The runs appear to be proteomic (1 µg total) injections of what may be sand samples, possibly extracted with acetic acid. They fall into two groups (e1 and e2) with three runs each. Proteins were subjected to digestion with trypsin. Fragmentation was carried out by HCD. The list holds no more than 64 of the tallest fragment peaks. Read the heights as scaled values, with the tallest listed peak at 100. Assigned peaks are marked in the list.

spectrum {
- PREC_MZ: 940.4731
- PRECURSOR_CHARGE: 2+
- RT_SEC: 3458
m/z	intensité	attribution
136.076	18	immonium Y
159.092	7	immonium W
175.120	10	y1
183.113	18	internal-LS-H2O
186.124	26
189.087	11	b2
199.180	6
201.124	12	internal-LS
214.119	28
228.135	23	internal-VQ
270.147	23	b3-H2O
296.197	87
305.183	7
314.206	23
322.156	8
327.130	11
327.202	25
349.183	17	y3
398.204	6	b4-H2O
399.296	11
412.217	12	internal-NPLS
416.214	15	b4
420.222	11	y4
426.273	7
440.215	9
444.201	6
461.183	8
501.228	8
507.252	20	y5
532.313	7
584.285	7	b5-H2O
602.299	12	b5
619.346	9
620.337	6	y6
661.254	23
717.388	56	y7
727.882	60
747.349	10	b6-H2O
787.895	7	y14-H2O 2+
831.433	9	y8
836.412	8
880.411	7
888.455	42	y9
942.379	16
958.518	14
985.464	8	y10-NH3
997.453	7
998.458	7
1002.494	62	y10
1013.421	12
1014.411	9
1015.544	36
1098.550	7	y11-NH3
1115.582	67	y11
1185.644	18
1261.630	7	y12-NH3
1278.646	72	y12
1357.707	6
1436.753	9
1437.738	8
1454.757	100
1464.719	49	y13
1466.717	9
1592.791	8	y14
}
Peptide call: TSVQWYLNGNPLSASSR
P(correct): 99%
Other possibilities: none
Modifications: none | Monoisotopic mass: 1878.9224 Da | Share of listed intensity explained: 50% | Cleavages seen: 14 of 16 | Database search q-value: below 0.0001